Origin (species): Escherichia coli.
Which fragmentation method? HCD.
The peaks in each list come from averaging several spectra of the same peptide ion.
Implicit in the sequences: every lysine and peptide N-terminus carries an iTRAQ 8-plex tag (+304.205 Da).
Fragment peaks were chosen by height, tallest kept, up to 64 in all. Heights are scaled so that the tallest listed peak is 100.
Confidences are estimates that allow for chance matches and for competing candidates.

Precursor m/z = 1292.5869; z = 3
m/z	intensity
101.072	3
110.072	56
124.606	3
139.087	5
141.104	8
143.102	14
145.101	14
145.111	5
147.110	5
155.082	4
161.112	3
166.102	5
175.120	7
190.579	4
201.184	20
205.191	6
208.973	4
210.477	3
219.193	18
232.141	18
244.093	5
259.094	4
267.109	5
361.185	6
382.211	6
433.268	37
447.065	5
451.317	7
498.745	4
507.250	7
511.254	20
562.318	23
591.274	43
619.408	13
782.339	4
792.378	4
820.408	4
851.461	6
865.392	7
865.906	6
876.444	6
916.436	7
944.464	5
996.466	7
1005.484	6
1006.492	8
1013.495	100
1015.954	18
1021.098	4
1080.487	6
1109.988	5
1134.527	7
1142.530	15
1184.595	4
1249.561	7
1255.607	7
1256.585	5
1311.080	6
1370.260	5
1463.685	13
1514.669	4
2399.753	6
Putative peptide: QEWQEEN[Deamidated]TLHEWDEGEFQLEPPLDTEEGR, very strong
PTMs: deamidation on N7; Chemical formula: C162[13C]7H243N42[15N]O62; Bond coverage: 18 of 28; Source protein: Acidic protein MsyB (msyB, P25738); Species: Escherichia coli
Fragment matches:
- imm. Q, 101.07
- imm. H, 110.07
- y1, 175.12
- y2, 232.14
- int. EE, 259.09
- int. HE, 267.11
- y3, 361.19
- b1, 433.27
- y9-NH3++, 498.75
- y9++, 507.25
- b2, 562.32
- y5, 591.27
- b10-NH3++, 792.38
- b11++, 865.39
- b11++ iso1, 865.91
- b4, 876.44
- y8, 916.44
- y9-NH3, 996.47
- b5, 1005.48
- y9, 1013.50
- b13++, 1015.95
- b14++, 1080.49
- b6, 1134.53
- y10, 1142.53
- b7, 1249.56
- y11, 1255.61
- b18++, 1311.08
- b9, 1463.69